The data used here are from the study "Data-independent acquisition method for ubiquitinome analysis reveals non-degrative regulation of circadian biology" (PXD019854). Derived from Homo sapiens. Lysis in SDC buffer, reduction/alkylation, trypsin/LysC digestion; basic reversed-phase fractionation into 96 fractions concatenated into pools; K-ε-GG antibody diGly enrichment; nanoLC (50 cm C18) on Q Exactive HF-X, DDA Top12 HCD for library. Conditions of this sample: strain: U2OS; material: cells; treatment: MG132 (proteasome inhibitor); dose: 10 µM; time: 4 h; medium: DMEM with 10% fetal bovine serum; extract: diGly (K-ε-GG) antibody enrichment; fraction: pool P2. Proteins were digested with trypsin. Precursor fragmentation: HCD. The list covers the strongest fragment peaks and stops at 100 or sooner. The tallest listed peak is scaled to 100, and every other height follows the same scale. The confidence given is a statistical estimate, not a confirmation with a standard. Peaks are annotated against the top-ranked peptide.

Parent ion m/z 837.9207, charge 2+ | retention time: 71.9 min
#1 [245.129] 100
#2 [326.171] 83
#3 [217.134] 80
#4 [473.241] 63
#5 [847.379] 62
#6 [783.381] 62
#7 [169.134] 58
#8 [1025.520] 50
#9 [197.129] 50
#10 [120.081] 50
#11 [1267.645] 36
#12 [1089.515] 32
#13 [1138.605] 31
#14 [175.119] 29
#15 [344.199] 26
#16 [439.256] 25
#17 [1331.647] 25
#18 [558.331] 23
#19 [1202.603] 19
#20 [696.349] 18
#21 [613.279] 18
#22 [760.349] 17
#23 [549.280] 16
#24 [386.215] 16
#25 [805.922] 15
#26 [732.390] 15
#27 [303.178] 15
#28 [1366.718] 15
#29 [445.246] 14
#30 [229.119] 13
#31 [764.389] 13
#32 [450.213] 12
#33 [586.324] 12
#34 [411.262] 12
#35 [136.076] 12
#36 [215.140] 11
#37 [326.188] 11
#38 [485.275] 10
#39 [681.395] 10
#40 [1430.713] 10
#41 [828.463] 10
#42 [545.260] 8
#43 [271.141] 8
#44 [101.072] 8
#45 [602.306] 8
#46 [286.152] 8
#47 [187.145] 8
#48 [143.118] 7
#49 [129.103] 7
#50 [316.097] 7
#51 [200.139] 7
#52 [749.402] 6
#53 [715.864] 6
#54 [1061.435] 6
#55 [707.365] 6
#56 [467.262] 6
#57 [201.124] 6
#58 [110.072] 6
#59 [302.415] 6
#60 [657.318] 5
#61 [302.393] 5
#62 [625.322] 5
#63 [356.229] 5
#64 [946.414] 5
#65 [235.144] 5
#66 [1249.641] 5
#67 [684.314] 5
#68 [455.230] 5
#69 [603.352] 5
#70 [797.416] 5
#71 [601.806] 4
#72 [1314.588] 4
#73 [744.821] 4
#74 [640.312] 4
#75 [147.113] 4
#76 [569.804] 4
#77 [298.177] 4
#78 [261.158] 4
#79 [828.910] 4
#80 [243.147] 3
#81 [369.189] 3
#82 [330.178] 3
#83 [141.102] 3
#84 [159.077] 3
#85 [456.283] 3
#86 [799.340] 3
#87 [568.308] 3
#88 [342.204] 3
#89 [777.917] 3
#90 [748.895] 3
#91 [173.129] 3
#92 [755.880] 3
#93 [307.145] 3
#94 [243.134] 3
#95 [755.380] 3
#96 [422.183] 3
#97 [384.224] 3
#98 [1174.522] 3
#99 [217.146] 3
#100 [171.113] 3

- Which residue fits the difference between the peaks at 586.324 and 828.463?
  Gap 242.139: lysine (K) with a diglycine remnant of ubiquitin, residue mass 242.138.

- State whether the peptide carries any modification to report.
  Yes. Modification list: a diglycine remnant of ubiquitin on K6 and oxidation on M10.

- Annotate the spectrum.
  y1 +R (175.119); y2 +Q (303.178); y3 +M(ox) (450.213); y4 +Y (613.279); y5 +F (760.349); y6 +S (847.379); y7 +K(gg) (1089.515); y7++ (545.260); y8 +I (1202.603); y8++ (601.806); y9 +E (1331.647); y10 +V (1430.713); y10++ (715.864); y11++ +P (764.389); b2 +FP (245.129); b3 +V (344.199); b4 +E (473.241); b5 +I (586.324); b6 +K(gg) (828.463); y2-NH3 (286.152); y3-CH4SO (386.215); y4-CH4SO (549.280); y5-CH4SO (696.349); y6-CH4SO (783.381); y7-CH4SO (1025.520); y8-CH4SO (1138.605); y8-CH4SO++ (569.804); y9-CH4SO (1267.645); y9-H2O++ (657.318); y10-CH4SO (1366.718); y11-CH4SO++ (732.390); y11-H2O++ (755.380); y11-NH3++ (755.880); b3-H2O (326.188); b4-H2O (455.230); a2 (217.134); a4 (445.246); a5 (558.331); precursor-CH4SO++ (805.922); precursor-H2O++ (828.910); PV-CO internal (169.134); PV internal (197.129); VE-CO internal (201.124); EI-CO internal (215.140); VE internal (229.119); EI internal (243.134); PVE internal (326.171); K(gg)S internal (330.178); VEI internal (342.204); IK(gg) internal (356.229); PVEI internal (439.256); EIK(gg)-H2O internal (467.262); EIK(gg) internal (485.275); K(gg)SFY internal (640.312); PVEIK(gg) internal (681.395); Q immonium (101.072); F immonium (120.081); Y immonium (136.076)

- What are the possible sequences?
  FPVEIK(gg)SFYM(ox)QR 0.99

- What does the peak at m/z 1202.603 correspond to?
  m/z 1202.603 = y8; the last 8 residues (IKSFYMQR), charge 1+.

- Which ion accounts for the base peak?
  For m/z 245.129, the assignment is b2: the first 2 residues (FP), charge 1+.

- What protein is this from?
  Asparagine--tRNA ligase, cytoplasmic (NARS1, O43776), residues 440 to 451.